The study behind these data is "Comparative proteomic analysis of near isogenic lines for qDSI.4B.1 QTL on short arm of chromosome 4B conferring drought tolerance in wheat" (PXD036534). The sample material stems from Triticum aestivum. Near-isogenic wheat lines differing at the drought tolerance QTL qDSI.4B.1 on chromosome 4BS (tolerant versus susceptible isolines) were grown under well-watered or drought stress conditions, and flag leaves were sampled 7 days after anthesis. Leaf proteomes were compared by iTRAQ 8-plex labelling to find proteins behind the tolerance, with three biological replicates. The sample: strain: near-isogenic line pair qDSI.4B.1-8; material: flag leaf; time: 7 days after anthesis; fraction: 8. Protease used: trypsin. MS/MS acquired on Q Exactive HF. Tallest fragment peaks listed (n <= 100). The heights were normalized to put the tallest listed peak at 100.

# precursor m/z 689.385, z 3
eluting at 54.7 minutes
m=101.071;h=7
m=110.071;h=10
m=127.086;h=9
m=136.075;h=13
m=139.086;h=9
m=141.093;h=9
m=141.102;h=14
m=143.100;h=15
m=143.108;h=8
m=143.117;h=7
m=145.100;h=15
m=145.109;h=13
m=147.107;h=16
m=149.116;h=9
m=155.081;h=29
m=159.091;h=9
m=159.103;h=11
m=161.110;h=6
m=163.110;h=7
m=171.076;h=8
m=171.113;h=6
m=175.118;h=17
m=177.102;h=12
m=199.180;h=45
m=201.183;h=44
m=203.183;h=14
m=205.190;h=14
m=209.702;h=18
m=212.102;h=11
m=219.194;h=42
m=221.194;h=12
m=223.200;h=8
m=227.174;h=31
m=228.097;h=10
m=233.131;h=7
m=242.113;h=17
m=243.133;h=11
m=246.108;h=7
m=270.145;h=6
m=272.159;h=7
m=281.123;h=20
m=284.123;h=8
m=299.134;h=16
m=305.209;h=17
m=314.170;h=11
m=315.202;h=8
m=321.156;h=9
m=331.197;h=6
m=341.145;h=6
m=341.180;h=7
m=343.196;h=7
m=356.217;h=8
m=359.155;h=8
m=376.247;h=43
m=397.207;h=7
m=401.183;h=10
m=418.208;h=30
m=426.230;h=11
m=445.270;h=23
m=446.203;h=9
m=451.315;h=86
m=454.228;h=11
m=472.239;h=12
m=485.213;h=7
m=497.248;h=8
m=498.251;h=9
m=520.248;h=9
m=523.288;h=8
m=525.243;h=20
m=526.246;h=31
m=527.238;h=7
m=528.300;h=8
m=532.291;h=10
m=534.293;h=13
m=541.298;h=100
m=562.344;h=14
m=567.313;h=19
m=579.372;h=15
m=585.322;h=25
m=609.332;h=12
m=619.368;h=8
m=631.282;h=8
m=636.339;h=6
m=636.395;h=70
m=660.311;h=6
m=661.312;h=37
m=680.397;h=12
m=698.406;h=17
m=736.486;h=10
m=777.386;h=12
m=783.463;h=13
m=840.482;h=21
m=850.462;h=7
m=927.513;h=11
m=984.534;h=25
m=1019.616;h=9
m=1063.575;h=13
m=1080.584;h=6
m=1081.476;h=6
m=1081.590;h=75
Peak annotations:
m/z 451.315: y1
m/z 579.372: y2
m/z 636.395: y3
m/z 783.463: y4
m/z 840.482: y5
m/z 927.513: y6
m/z 984.534: y7
m/z 1081.590: y8
m/z 541.298: y8++
m/z 227.174: b2
m/z 356.217: b3
m/z 528.300: b5
m/z 585.322: b6
m/z 698.406: b7
m/z 562.344: y2-NH3
m/z 619.368: y3-NH3
m/z 1063.575: y8-H2O
m/z 532.291: y8-H2O++
m/z 567.313: b6-H2O
m/z 680.397: b7-H2O
m/z 199.180: a2
m/z 242.113: internal PGS
m/z 272.159: internal TGI
m/z 299.134: internal PGSG
m/z 314.170: internal LEA
m/z 341.180: internal VPGS
m/z 343.196: internal ATGI
m/z 359.155: internal EATG
m/z 446.203: internal PGSGF
m/z 101.071: Q immonium
m/z 305.209: whole tag
Call: LLEATGISTVPGSGFGQK[iTRAQ8plex]
Match probability: 0.99
Explained intensity: 45%
Bonds covered: 13 of 17
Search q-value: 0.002
Precursor neutral mass: 2065.133 Da
Residues the ladder does not order: A4-T5, S8-V10